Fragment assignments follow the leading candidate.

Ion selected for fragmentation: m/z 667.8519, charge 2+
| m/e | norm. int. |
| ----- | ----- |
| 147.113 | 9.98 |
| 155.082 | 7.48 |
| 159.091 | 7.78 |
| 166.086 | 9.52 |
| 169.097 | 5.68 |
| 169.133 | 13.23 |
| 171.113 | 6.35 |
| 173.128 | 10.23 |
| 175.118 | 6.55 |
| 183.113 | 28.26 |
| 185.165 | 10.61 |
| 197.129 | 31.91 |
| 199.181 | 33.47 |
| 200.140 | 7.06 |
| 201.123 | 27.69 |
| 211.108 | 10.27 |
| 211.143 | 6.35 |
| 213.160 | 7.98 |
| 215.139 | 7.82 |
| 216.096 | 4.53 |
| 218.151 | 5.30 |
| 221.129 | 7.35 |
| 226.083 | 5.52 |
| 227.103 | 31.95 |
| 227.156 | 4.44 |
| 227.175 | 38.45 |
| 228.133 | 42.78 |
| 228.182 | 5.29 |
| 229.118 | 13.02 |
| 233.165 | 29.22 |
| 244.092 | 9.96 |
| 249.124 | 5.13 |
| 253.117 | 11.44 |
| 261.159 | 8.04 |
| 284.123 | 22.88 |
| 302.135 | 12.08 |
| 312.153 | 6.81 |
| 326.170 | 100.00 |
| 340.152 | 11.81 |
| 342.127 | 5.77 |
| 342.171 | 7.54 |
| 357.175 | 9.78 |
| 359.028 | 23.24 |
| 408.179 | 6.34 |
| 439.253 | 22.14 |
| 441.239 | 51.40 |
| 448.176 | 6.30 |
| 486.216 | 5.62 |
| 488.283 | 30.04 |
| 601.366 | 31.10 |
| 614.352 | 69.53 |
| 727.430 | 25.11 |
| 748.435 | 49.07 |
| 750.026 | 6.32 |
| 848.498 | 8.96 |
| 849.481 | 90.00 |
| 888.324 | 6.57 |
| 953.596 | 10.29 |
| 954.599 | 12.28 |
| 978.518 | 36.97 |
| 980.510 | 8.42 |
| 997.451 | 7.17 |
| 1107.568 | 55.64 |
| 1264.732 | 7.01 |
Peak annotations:
147.113	y1 +K
488.283	y4 +NNL
601.366	y5 +I
748.435	y6 +F
849.481	y7 +T
978.518	y8 +E
1107.568	y9 +E
228.133	b2 +LN
357.175	b3 +E
486.216	b4 +E
211.108	b2-NH3
340.152	b3-NH3
200.140	a2
Best hit: LNEETFINNLK
Assignment confidence: 99%
Formula: C59H95N15O20
Bond coverage: 7 of 10
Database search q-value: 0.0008
Order taken from the database: L1-N2, N8-L10

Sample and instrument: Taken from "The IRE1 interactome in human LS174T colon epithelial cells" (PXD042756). The biological source of the sample is Homo sapiens. Experimental condition: strain: LS174T; material: colon epithelial cell line. The proteins were cleaved with trypsin. Analysis was carried out on Q Exactive. Charge deconvolution was applied to those fragments whose charge was readable.